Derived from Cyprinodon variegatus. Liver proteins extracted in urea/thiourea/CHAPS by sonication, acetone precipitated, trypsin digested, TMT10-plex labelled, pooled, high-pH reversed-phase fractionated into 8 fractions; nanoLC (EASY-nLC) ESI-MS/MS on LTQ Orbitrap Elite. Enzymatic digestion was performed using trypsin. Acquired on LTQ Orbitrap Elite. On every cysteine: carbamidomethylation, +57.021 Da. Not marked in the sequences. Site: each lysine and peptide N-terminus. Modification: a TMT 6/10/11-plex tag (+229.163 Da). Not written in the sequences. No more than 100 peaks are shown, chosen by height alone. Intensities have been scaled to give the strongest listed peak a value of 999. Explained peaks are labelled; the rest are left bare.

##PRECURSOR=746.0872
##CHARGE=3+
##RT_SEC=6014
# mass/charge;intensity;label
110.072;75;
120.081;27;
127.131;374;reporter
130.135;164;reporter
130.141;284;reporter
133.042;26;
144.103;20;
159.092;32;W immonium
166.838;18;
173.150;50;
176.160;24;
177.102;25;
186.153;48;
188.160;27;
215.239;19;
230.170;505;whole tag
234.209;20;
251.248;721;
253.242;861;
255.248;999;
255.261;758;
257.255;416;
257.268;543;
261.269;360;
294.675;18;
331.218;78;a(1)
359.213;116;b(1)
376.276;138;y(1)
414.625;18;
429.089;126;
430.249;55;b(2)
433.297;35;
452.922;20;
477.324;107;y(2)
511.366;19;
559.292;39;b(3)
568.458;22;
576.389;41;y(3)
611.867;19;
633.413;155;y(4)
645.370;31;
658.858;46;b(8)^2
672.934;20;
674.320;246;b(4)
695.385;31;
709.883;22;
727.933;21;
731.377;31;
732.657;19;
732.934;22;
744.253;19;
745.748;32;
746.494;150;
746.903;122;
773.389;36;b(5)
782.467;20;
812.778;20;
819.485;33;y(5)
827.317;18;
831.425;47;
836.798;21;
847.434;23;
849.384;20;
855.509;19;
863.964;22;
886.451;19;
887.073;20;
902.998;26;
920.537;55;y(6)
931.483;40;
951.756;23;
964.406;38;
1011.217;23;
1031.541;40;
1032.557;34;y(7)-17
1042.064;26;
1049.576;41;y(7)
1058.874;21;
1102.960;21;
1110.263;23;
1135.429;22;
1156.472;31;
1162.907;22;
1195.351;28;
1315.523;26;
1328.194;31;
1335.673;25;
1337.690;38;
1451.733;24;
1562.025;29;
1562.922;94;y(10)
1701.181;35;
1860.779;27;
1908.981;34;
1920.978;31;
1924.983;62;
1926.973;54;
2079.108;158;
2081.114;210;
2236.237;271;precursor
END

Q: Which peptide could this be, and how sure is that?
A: EAEDVGKETWGVTK, probability 0.99